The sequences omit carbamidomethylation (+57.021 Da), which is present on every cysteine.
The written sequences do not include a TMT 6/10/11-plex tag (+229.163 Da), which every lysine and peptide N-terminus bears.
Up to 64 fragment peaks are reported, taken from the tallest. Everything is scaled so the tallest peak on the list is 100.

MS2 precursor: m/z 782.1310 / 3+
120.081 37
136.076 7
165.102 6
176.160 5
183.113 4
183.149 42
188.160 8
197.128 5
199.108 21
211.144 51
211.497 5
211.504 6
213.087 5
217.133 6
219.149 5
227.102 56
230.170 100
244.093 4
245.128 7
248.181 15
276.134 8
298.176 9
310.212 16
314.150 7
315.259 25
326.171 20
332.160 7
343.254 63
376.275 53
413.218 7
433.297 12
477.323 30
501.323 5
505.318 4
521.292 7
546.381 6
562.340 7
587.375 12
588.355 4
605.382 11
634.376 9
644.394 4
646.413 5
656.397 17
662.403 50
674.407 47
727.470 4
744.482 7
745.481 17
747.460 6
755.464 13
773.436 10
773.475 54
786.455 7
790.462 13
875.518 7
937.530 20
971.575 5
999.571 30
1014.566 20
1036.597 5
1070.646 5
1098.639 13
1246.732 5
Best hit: IPFSVPEVPLVFQGQTK, probability 99%
Theoretical neutral mass: 2343.3608 Da; Error: +4.4 ppm; Intensity explained: 83%; Source protein: Interferon-induced 35 kDa protein homolog (Ifi35, Q9D8C4); Position in protein: 41-57; Species: Mus musculus
Peaks accounted for:
y1 376.275
y2 477.323
y3 605.382
y4 662.403
y5 790.462
y6 937.530
y7 1036.597
y9 1246.732
y12^2 786.455
b1 343.254
b3 587.375
b4 674.407
b5 773.475
b7 999.571
b8 1098.639
y3-NH3 588.355
y4-H2O 644.394
y5-NH3 773.436
b4-H2O 656.397
b5-H2O 755.464
a1 315.259
a4 646.413
a5 745.481
a7 971.575
a8 1070.646
internal-PL-CO 183.149
internal-VP 197.128
internal-PE-CO 199.108
internal-PL 211.144
internal-PF-CO 217.133
internal-PE 227.102
internal-PF 245.128
internal-FQ 276.134
internal-VPL 310.212
internal-PFS-H2O 314.150
internal-VPE 326.171
internal-PFS 332.160
Imm-F 120.081
cleaved tag 230.170

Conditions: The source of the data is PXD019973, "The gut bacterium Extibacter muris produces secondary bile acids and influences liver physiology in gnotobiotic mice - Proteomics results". Sample organism: Mus musculus. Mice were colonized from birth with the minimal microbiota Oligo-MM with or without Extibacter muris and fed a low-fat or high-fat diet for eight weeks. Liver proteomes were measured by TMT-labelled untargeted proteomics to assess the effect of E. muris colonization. Experimental condition: material: liver. Enzymatic digestion was performed using trypsin. Data acquired on Q Exactive HF.